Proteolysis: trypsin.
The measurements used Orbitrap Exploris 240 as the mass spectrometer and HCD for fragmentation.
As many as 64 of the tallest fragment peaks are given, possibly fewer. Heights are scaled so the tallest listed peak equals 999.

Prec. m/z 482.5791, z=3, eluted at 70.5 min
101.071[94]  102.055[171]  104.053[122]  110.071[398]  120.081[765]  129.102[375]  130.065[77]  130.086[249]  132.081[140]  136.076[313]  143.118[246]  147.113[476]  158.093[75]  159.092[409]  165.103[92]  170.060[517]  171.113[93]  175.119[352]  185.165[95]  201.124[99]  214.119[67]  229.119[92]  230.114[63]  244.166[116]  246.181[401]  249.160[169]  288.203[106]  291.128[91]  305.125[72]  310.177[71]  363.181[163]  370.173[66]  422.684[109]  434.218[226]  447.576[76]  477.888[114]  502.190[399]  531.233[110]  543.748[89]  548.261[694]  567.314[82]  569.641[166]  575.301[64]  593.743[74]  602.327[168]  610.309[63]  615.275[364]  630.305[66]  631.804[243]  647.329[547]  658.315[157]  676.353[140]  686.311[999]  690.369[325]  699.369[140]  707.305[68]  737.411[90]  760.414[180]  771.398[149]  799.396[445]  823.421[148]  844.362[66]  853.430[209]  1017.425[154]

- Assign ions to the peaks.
  175.119	y1
363.181	y3
434.218	y4
548.261	y5
647.329	y6
760.414	y7
502.190	b4
615.275	b5
686.311	b6
799.396	b7
158.093	y1-NH3
531.233	y5-NH3
630.305	y6-NH3
658.315	a6
771.398	a7
104.053	imm(M)

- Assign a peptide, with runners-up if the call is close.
  RDDDIAIVNAGMR (confidence 0.99)

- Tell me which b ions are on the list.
  b4, b5, b6 and b7.

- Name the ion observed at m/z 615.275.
  m/z 615.275 is b5: the first 5 residues (RDDDI), charge 1+.